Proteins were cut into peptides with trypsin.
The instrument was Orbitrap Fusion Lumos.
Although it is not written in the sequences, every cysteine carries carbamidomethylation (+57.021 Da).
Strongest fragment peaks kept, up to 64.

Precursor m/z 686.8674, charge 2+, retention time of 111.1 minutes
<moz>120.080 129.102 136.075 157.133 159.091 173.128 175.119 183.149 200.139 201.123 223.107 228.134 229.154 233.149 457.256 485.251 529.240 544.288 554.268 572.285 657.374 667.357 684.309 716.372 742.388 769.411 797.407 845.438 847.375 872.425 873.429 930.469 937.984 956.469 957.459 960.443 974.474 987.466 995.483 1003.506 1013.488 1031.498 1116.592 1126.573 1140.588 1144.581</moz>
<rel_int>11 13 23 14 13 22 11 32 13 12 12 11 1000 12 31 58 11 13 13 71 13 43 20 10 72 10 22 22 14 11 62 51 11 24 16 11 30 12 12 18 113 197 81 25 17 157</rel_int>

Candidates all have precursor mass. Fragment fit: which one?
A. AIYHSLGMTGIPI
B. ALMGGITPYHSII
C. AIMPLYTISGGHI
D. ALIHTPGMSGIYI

AIYHSLGMTGIPI, option A.

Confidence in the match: 99%
Marked peaks: 136.08 Imm-Y, 157.13 a2, 173.13 int. SL-CO, 201.12 int. SL, 229.15 y2, 457.26 a4, 485.25 b4, 544.29 a5, 554.27 b5-H2O, 572.29 b5, 667.36 b6-H2O, 742.39 b7, 845.44 a8, 873.43 b8, 956.47 b9-H2O, 974.47 b9, 1003.51 a10, 1013.49 b10-H2O, 1031.50 b10, 1116.59 a11, 1126.57 b11-H2O, 1144.58 b11